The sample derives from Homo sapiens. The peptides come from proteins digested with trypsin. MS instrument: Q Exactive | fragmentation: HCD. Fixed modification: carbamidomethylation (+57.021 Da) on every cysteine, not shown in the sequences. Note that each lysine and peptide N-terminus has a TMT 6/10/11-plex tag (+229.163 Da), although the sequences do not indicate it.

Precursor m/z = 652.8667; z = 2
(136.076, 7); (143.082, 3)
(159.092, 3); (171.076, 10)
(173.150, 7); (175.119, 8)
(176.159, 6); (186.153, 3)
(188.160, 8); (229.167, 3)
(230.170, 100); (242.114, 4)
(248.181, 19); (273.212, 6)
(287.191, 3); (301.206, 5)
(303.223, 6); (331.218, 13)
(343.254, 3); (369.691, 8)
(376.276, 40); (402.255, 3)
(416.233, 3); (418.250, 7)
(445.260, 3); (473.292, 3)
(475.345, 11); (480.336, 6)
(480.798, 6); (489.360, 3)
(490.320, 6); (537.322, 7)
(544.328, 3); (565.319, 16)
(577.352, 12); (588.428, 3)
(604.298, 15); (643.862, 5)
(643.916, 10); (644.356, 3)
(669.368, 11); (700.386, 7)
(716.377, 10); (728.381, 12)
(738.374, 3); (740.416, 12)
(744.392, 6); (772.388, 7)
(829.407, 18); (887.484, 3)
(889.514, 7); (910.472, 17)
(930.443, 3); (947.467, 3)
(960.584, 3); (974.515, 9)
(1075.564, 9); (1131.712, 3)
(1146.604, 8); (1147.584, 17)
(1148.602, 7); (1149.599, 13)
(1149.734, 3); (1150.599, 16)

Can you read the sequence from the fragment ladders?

The precursor at m/z 652.8667, charge 2+, has a neutral mass of 1303.719 Da.

In the y series, reading runs from the C-terminus and begins at water plus a proton (19.018):
y1 376.276: +357.258 = K(+229.16)
y2 490.320: +114.044 = N
y3 577.352: +87.032 = S
y4 740.416: +163.064 = Y
y5 887.484: +147.068 = F
y6 974.515: +87.031 = S
Last y ion to whole peptide (MH+): 330.21 = T with the terminal +229.16

b ions read from the N-terminal end; the starting point is a proton (1.007):
b1 331.218: +330.211 = T with the terminal +229.16
b2 418.250: +87.032 = S
b3 565.319: +147.069 = F
b4 728.381: +163.062 = Y
Subtract the last b ion from the whole peptide (MH+, less water): 558.33 = a stretch of undetermined residues

TSFYSNK, calculated mass 1303.718 Da, is the peptide that was matched.

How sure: 99%
Fragment matches: immonium Y (136.08) | cleaved tag (230.17) | a1 (303.22) | b1 (331.22) | y1 (376.28) | b2 (418.25) | y2-NH3 (473.29) | y2 (490.32) | a3 (537.32) | b3 (565.32) | y3 (577.35) | precursor-H2O++ (643.86) | precursor-NH3++ (644.36) | a4 (700.39) | b4 (728.38) | y4 (740.42) | y5 (887.48) | y6 (974.52)